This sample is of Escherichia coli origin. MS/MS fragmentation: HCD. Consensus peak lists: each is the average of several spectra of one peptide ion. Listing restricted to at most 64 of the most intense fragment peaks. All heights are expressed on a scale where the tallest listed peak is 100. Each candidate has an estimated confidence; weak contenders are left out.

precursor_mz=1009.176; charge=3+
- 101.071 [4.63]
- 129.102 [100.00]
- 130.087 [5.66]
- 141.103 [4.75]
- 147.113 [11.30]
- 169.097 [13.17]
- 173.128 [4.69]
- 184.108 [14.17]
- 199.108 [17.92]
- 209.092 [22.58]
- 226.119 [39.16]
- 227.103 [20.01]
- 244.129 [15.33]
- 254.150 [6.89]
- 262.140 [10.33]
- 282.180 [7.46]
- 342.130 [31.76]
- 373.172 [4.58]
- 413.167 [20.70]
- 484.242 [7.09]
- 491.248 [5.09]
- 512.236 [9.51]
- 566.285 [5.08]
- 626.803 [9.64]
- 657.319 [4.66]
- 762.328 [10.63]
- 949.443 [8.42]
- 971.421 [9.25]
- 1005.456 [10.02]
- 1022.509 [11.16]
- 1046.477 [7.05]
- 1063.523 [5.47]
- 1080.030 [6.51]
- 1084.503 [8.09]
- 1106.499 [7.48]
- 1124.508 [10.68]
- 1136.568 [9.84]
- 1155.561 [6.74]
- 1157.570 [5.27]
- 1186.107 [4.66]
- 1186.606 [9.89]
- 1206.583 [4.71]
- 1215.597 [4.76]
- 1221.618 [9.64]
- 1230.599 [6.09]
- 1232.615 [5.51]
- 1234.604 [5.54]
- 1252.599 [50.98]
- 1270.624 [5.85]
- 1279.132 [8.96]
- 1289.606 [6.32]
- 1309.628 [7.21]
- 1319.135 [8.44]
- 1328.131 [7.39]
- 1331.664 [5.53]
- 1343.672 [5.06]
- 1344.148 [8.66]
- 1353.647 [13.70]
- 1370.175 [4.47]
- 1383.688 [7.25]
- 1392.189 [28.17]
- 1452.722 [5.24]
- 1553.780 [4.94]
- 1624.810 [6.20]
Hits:
- DK[Carbamyl]PEDAVLDVQGIATVTPAIVQAC[Carbamidomethyl]TQDK | leaning
- [Carbamyl]-DKPEDAVLDVQGIATVTPAIVQAC[Carbamidomethyl]TQDK | doubtful
Organism: Escherichia coli
Peak labels for the first candidate: [(101.07, "imm Q"), (129.10, "y1-H2O"), (130.09, "y1-NH3"), (147.11, "y1"), (244.13, "y2-H2O"), (262.14, "y2"), (373.17, "y3-NH3"), (491.25, "y4"), (949.44, "y8"), (1331.66, "y12")]